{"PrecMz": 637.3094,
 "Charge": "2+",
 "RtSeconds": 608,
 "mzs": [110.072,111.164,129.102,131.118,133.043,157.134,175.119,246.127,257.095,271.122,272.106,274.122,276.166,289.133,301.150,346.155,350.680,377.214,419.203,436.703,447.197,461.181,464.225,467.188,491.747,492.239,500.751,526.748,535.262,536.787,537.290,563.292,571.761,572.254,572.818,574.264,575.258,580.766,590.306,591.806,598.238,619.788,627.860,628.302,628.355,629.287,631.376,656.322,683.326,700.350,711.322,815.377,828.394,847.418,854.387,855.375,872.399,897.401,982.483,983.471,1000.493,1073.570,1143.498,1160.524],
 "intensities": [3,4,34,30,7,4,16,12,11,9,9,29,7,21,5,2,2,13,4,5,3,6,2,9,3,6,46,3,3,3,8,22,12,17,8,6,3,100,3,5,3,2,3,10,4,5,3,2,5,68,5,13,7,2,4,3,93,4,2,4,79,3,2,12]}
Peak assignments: 110.072 [immonium H], 133.043 [immonium C(cam)], 175.119 [y1], 246.127 [a2], 274.122 [b2], 276.166 [y2], 289.133 [internal C[+57.0215]K], 301.150 [internal KGD], 346.155 [internal C[+57.0215]KG], 350.680 [y5++], 377.214 [y3], 436.703 [y7++], 461.181 [internal C[+57.0215]KGD], 491.747 [y8-H2O++], 492.239 [y8-NH3++], 500.751 [y8++], 563.292 [y4], 571.761 [y9-H2O++], 572.254 [y9-NH3++], 574.264 [b5], 580.766 [y9++], 628.302 [precursor-H2O++], 683.326 [y5-NH3], 700.350 [y5], 711.322 [b6], 815.377 [y6], 854.387 [y7-H2O], 855.375 [y7-NH3], 872.399 [y7], 897.401 [b7], 982.483 [y8-H2O], 983.471 [y8-NH3], 1000.493 [y8], 1143.498 [y9-NH3], 1160.524 [y9]
Rank 1: IC[+57.0215]KGDHWTTR (0.99)
Modified residues: carbamidomethylation on C2
Molecular formula: C54H84N18O16S
Precursor error: +0.7 ppm
Matched intensity: 77%
Bond coverage: 9 of 9
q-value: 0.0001
Source protein: Eukaryotic translation initiation factor 3 subunit G (EIF3G, O75821)
Species: Homo sapiens
Residues the ladder does not order: none

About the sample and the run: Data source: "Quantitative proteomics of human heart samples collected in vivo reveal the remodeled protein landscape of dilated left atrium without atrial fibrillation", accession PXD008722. The sample under study is from Homo sapiens. Sample details: material: right atrium biopsy; clinical group: mitral valve regurgitation; fraction: 7. Proteins were proteolysed with trypsin. These are HCD spectra acquired on Q Exactive.